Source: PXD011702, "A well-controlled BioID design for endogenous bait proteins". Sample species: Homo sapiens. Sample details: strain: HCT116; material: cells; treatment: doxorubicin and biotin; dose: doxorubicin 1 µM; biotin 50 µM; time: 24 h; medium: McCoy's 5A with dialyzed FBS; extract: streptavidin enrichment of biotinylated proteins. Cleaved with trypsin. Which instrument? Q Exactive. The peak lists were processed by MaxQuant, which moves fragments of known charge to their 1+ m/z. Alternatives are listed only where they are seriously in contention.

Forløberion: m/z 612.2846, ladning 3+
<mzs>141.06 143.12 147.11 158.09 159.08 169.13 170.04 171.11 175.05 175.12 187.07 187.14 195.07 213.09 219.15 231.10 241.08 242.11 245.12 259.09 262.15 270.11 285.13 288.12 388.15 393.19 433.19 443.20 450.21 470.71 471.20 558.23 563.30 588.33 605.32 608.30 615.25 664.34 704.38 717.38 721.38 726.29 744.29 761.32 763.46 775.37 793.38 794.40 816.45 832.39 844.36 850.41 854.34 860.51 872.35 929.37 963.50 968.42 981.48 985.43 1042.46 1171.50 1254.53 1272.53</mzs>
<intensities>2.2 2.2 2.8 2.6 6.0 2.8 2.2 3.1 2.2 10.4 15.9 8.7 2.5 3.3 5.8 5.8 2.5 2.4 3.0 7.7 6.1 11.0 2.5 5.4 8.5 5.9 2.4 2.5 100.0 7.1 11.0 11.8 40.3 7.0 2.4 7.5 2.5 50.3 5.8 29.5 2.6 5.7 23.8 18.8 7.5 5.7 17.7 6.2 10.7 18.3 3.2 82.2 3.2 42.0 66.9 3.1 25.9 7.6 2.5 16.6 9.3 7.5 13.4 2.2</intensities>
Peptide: GEFHSGEQLGETLGMSR
Match confidence: very high
Modified residues: none
Calculated monoisotopic mass: 1833.8316 Da
Intensity explained: 71%
Bond coverage: 14 of 16
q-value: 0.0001
From protein: Bifunctional ligase/repressor BirA (birA, P06709)
Protein positions: 17-33
Species: Escherichia coli
Observed mass: 1833.832 Da
Cleavage: one end was not made by the enzyme
Order taken from the database: G1-E2, F3-H4
Ion assignments:
* 175.12 = y(1) +R
* 262.15 = y(2) +S
* 393.19 = y(3) +M
* 450.21 = y(4) +G
* 563.30 = y(5) +L
* 664.34 = y(6) +T
* 793.38 = y(7) +E
* 850.41 = y(8) +G
* 187.07 = b(2) +GE
* 471.20 = b(4) +FH
* 558.23 = b(5) +S
* 615.25 = b(6) +G
* 744.29 = b(7) +E
* 872.35 = b(8) +Q
* 985.43 = b(9) +L
* 1042.46 = b(10) +G
* 1171.50 = b(11) +E
* 1272.53 = b(12) +T
* 158.09 = y(1)-NH3
* 245.12 = y(2)-NH3
* 433.19 = y(4)-NH3
* 775.37 = y(7)-H2O
* 832.39 = y(8)-H2O
* 726.29 = b(7)-H2O
* 854.34 = b(8)-H2O
* 1254.53 = b(12)-H2O
* 159.08 = a(2)
* 443.20 = a(4)
* 143.12 = internal-LG-CO
* 171.11 = internal-LG
* 213.09 = internal-ET-H2O
* 231.10 = internal-ET
* 270.11 = internal-GET-H2O
* 285.13 = internal-FH
* 288.12 = internal-GET